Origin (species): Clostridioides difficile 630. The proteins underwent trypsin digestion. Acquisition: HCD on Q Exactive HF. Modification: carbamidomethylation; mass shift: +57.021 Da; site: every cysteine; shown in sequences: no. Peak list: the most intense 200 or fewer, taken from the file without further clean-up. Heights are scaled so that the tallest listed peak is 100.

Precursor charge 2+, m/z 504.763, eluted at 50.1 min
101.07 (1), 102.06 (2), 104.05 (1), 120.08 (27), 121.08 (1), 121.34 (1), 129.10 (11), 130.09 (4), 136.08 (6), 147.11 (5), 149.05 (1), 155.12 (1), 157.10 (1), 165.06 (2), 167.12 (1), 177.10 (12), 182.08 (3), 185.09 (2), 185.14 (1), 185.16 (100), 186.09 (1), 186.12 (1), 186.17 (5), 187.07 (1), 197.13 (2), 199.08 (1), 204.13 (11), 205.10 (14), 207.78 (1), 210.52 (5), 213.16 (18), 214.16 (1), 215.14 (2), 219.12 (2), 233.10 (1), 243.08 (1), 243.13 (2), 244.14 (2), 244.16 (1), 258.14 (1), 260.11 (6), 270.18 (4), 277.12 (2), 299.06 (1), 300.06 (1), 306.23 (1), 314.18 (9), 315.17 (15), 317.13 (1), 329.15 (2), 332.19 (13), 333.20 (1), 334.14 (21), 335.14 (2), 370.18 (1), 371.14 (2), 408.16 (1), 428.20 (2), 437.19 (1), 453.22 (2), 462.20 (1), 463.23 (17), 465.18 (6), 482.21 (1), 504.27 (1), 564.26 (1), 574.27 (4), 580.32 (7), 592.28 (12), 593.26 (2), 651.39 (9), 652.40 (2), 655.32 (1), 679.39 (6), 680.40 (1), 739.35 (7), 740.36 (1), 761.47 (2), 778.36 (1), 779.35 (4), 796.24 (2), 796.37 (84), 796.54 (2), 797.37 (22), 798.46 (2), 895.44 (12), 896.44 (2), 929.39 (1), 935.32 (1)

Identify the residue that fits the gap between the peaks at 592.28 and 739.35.
The gap amounts to 147.07; the matching residue is phenylalanine (F) at residue mass 147.07.

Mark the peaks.
ion	m/z
y1 +K	147.11
y2 +G	204.13
y3 +Q	332.19
y4 +M	463.23
y5 +E	592.28
y6 +F	739.35
y6²⁺	370.18
y7 +G	796.37
y8 +V	895.44
b2 +LV	213.16
b3 +G	270.18
y1-H2O	129.10
y1-NH3	130.09
y2-H2O	186.12
y3-H2O	314.18
y3-NH3	315.17
y5-H2O	574.27
y7-H2O	778.36
y7-NH3	779.35
a2	185.16
int(VG)	157.10
int(GF-CO)	177.10
int(QG)	186.09
int(GF)	205.10
int(MQ)	260.11
int(FE)	277.12
int(MQG)	317.13
int(GFE)	334.14
int(FEM)	408.16
int(GFEM)	465.18
imm Q	101.07
imm E	102.06
imm M	104.05
imm F	120.08
imm F M+1	121.08
a2 M+1	186.17
b2 M+1	214.16
y3 M+1	333.20
int(GFE) M+1	335.14
y7 M+1	797.37
y8 M+1	896.44

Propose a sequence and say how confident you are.
1) LVGFEMQGK, 99%

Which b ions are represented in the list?
b2 and b3.